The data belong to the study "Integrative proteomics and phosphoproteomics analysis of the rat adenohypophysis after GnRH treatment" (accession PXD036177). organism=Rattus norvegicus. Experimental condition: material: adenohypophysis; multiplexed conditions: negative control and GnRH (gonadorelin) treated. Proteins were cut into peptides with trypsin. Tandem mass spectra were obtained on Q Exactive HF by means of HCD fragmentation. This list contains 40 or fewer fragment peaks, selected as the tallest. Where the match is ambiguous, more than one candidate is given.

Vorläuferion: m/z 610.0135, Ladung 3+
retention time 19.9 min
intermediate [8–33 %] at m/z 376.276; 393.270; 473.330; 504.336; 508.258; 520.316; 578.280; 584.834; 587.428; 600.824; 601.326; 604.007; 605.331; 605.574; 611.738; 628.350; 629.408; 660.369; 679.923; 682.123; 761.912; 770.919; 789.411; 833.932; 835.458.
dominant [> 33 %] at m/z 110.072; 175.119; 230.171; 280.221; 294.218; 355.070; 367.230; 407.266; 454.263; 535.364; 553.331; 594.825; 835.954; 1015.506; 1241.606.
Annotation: 175.119 = y1, 660.369 = y6, 789.411 = y7, 1015.506 = y9, 508.258 = y9++, 1241.606 = y11, 587.428 = b1, 294.218 = b1++, 407.266 = b3++, 520.316 = b5++, 584.834 = b6++, 628.350 = b7++, 770.919 = b10++, 761.912 = b10-H2O++, 604.007 = precursor-H2O+++, 230.171 = intact tag
Proposed peptide: [TMT6plex]-K[TMT6plex]PEPEESPSTIR
ID confidence: 99%
Modified residues: a TMT 6/10/11-plex tag on the N-terminus and a TMT 6/10/11-plex tag on K1 | Formula: C74[13C]8H136N18[15N]2O26 | Cleavages seen: 7 of 11 | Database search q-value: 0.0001 | Protein match: Zinc finger CCHC domain-containing protein 7 (Zcchc7, B1WC15) | Species: Rattus norvegicus | Observed mass: 1827.019 Da | Order not shown by the fragments: P2-E3, P4-E5, P8-T10